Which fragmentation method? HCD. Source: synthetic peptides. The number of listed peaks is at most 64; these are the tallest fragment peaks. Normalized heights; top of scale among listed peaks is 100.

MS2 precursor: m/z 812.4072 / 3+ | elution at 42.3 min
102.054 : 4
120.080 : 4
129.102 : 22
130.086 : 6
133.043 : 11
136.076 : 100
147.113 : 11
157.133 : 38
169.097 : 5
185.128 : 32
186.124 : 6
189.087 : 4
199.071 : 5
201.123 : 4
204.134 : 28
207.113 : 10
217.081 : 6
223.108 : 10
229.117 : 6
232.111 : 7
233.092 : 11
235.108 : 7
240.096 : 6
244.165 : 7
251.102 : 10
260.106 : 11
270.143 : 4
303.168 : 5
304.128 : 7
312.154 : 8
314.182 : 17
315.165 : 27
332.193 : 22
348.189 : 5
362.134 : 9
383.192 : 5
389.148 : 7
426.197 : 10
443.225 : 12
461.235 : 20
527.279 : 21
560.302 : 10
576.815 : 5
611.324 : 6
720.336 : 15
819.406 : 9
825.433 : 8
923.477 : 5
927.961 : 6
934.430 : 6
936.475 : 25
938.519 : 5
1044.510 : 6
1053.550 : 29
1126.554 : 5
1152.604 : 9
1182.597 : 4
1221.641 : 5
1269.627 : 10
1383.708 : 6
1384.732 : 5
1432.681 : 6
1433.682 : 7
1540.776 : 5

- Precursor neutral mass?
  Neutral mass = 3 × (m/z − 1.00728) = 2434.200 Da.

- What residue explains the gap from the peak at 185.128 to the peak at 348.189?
  It works out to 163.061, which fits tyrosine (Y) (residue mass 163.063).

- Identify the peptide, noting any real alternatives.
  1. LAYSEPC[Carbamidomethyl]GLRGALLDVC[Carbamidomethyl]VEQGK [firm]

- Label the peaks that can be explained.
    147.113 y1
  204.134 y2
  332.193 y3
  461.235 y4
  560.302 y5
  720.336 y6
  819.406 y7
  934.430 y8
  936.475 y17 2+
  1044.510 y19 2+
  185.128 b2
  348.189 b3
  129.102 y1-H2O
  130.086 y1-NH3
  186.124 y2-H2O
  314.182 y3-H2O
  315.165 y3-NH3
  443.225 y4-H2O
  927.961 y17-NH3 2+
  157.133 a2
  189.087 internal-SE-CO
  199.071 internal-SE-H2O
  201.123 internal-LD-CO
  207.113 internal-AY-CO
  217.081 internal-SE
  223.108 internal-YS-CO
  229.117 internal-LD
  232.111 internal-VC[Carbamidomethyl]-CO
  233.092 internal-YS-H2O
  235.108 internal-AY
  251.102 internal-YS
  260.106 internal-VC[Carbamidomethyl]
  389.148 internal-C[Carbamidomethyl]VE
  102.054 imm(E)
  133.043 imm(C(cam))
  136.076 imm(Y)

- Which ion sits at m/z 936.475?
  The peak at m/z 936.475 belongs to y17 2+, i.e. the last 17 residues (PCGLRGALLDVCVEQGK), charge 2+.

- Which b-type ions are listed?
  b2 and b3.

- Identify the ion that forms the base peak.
  That's imm(Y) at m/z 136.076, in other words the immonium ion of tyrosine.

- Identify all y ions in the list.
  y1, y2, y3, y4, y5, y6, y7, y8, y17 and y19.